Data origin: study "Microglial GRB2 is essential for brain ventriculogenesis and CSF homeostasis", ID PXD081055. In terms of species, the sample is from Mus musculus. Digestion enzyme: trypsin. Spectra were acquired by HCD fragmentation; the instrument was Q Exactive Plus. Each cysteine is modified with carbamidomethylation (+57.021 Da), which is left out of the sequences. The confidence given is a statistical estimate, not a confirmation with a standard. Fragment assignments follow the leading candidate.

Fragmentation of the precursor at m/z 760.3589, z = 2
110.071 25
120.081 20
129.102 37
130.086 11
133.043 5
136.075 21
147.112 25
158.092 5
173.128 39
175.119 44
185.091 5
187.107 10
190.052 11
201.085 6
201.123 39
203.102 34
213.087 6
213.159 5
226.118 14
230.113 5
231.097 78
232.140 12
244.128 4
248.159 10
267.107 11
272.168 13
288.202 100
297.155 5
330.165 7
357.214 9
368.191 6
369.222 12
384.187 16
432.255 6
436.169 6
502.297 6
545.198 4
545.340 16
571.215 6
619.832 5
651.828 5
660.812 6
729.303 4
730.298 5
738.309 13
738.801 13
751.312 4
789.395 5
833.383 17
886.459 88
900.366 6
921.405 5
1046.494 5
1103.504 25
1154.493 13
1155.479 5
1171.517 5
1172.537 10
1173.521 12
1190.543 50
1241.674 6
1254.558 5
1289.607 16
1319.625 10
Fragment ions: Imm-C(cam) 133.043; y1-NH3 158.092; TV-CO internal 173.128; y1 175.119; VS internal 187.107; TV internal 201.123; a2 203.102; b2-H2O 213.087; VSG-H2O internal 226.118; b2 231.097; y2 232.140; VSG internal 244.128; b3 330.165; y4 432.255; y5 545.340; y8 886.459; y9 1046.494; y10 1103.504; y11-H2O 1172.537; y11-NH3 1173.521; y11 1190.543; y12 1289.607
Assignment: TEVSGCPEDLTVGR, 99%
Molecular formula: C61H102N18O25S
Error: +3.2 ppm
Intensity explained: 51%
Bond coverage: 9 of 13
Measured neutral mass: 1518.703 Da